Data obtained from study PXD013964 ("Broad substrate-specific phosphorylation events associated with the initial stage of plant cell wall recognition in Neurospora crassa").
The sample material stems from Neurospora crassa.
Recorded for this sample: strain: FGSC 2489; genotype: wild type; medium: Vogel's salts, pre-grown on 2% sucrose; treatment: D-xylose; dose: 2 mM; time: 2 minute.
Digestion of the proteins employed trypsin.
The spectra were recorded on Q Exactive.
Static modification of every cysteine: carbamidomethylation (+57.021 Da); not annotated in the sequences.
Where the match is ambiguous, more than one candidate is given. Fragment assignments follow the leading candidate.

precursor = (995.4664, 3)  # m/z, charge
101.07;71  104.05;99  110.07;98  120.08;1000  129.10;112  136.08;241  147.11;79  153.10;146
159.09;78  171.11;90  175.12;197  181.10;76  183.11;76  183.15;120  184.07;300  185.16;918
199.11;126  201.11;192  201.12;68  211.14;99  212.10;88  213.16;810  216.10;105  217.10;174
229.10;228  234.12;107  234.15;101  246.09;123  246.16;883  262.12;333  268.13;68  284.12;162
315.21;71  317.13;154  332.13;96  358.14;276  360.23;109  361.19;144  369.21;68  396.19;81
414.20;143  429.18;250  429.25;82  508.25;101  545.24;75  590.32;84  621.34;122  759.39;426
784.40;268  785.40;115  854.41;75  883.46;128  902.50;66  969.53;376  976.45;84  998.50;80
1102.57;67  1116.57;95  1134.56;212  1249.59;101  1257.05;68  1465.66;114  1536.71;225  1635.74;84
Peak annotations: 175.12 = y(1) | 246.16 = y(2) | 361.19 = y(3) | 181.10 = y(3)^2 | 508.25 = y(4) | 621.34 = y(5) | 784.40 = y(6) | 883.46 = y(7) | 1134.56 = y(9) | 1249.59 = y(10) | 1465.66 = y(12) | 1536.71 = y(13) | 1635.74 = y(14) | 976.45 = y(17)^2 | 213.16 = b(2) | 360.23 = b(3) | 1116.57 = y(9)-18 | 185.16 = a(2) | 171.11 = int(AV) | 201.11 = int(PM-28) | 212.10 = int(NP) | 229.10 = int(PM) | 234.12 = int(FN-28) | 246.09 = int(MN) | 262.12 = int(FN) | 317.13 = int(AMN) | 332.13 = int(MEA) | 358.14 = int(PME) | 429.18 = int(PMEA) | 104.05 = Imm-M | 110.07 = Imm-H | 120.08 = Imm-F | 136.08 = Imm-Y
Candidate peptides:
- IVFNPMEAMNMAVASEDHNVYLFDAR 0.99
Monoisotopic mass: 2983.3667 Da
Precursor mass error: +3.6 ppm
Matched intensity: 68%
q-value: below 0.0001
Protein: DDB1- and CUL4-associated factor 13 (NCU01595, F5HCE4)
Species: Neurospora crassa
Residues whose order the peaks leave open: I1-V2, N4-M9, N10-A12, S15-E16, H18-N19